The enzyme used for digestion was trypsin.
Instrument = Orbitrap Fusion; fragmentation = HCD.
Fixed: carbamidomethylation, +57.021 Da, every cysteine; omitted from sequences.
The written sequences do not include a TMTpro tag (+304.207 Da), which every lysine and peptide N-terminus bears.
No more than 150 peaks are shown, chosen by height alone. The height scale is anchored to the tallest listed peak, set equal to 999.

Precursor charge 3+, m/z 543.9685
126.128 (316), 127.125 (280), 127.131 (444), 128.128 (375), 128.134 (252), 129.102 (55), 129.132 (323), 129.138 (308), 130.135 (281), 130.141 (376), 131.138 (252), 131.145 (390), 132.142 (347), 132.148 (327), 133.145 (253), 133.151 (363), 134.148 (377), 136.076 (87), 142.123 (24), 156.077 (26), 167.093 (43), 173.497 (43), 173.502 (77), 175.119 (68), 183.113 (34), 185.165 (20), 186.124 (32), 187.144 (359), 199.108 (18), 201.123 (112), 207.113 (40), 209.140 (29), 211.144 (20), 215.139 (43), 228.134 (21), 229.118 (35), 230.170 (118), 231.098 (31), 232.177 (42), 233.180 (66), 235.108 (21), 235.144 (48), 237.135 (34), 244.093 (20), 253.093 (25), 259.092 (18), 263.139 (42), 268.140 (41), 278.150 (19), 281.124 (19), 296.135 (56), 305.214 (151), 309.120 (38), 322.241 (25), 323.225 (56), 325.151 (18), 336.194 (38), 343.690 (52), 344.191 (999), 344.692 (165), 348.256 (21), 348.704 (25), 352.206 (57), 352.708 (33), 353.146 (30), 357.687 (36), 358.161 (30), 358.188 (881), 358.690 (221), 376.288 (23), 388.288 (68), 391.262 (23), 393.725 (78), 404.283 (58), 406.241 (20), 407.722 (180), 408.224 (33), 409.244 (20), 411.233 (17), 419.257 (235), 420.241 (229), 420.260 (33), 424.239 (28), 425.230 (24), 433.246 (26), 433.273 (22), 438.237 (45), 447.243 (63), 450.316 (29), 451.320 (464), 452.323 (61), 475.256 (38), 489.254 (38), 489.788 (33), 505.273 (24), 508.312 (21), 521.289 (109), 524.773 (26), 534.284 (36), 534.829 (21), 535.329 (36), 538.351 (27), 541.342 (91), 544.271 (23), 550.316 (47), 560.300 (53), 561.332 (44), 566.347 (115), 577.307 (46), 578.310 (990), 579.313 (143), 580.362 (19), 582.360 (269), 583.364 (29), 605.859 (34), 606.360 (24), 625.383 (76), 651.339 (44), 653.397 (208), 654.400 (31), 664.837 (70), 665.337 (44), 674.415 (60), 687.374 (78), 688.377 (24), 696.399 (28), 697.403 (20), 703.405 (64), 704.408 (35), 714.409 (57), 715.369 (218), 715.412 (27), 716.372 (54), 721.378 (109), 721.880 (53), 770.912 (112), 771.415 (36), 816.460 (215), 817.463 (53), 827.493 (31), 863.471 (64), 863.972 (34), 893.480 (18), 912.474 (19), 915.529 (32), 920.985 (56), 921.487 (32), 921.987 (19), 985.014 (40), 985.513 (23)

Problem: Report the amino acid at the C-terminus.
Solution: Lysine (K)

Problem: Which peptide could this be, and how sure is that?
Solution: DTGHVYAMK (0.99)

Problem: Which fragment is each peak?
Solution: 451.320 y1, 582.360 y2, 653.397 y3, 816.460 y4, 915.529 y5, 420.241 b1, 521.289 b2, 578.310 b3, 715.369 b4, 358.188 b4^2, 407.722 b5^2, 489.254 b6^2, 524.773 b7^2, 560.300 b3-H2O, 550.316 a3, 687.374 a4, 207.113 int. YA-CO, 209.140 int. HV-CO, 235.108 int. YA, 235.144 int. VY-CO, 237.135 int. HV, 263.139 int. VY, 296.135 int. TGH, 136.076 imm(Y), 305.214 whole tag, 126.128 reporter ion, 127.125 reporter ion, 127.131 reporter ion, 128.128 reporter ion, 128.134 reporter ion, 129.132 reporter ion, 129.138 reporter ion, 130.135 reporter ion, 130.141 reporter ion, 131.138 reporter ion, 131.145 reporter ion, 132.142 reporter ion, 132.148 reporter ion, 133.145 reporter ion, 133.151 reporter ion, 134.148 reporter ion, 358.690 b4^2+i, 408.224 b5^2+i, 452.323 y1+i, 579.313 b3+i, 583.364 y2+i, 654.400 y3+i, 688.377 a4+i, 716.372 b4+i, 817.463 y4+i